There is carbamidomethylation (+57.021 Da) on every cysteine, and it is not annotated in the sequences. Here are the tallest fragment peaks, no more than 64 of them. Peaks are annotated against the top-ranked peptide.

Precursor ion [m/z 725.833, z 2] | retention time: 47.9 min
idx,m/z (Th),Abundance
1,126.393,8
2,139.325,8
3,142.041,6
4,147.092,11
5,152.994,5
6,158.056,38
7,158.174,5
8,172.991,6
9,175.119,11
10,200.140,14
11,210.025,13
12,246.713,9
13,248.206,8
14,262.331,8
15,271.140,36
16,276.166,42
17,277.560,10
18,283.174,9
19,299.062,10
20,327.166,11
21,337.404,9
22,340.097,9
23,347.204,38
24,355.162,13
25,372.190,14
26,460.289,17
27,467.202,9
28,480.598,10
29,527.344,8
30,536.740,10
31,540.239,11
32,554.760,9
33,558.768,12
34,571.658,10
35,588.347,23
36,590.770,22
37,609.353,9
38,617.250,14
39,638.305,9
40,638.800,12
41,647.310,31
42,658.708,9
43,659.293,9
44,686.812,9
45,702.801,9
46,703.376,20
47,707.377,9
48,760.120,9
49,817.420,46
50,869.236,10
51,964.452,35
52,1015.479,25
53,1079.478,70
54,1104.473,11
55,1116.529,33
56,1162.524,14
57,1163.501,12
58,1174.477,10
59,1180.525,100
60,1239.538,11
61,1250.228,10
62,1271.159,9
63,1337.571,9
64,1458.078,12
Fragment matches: 158.056: b1 | 175.119: y1 | 271.140: b2 | 276.166: y2 | 347.204: y3 | 355.162: b3-17 | 372.190: b3 | 460.289: y4 | 540.239: y9^2 | 558.768: y10-64^2 | 588.347: y5 | 590.770: y10^2 | 638.305: y11-18^2 | 638.800: y11-17^2 | 647.310: y11^2 | 703.376: y6 | 817.420: y7 | 964.452: y8 | 1015.479: y9-64 | 1079.478: y9 | 1104.473: b9 | 1116.529: y10-64 | 1162.524: y10-18 | 1163.501: y10-17 | 1180.525: y10
Plausible peptides:
* [+43.0058]-NITDM[+15.9949]NDQLATR, probability 0.85
Modifications: carbamylation on the N-terminus and oxidation on M5 | Calculated monoisotopic mass: 1449.6518 Da | Intensity explained: 66% | Stretches of unproven order: none

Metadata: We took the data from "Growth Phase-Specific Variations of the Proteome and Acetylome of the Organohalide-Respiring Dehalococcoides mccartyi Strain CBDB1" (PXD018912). Material from Dehalococcoides mccartyi CBDB1 was analysed. The study examines how the proteome and the lysine acetylome of the organohalide-respiring bacterium Dehalococcoides mccartyi strain CBDB1 change across growth phases when it grows on 1,2,3-trichlorobenzene. Triplicate cultures were harvested in exponential and stationary phase. A second experiment also covered the inoculum and a control culture without electron acceptor, alongside transcript quantification of reductive dehalogenase genes. Recorded for this sample: strain: CBDB1; material: cells; medium: carbonate-buffered synthetic medium with acetate, hydrogen and 1,2,3-trichlorobenzene. Digest: trypsin.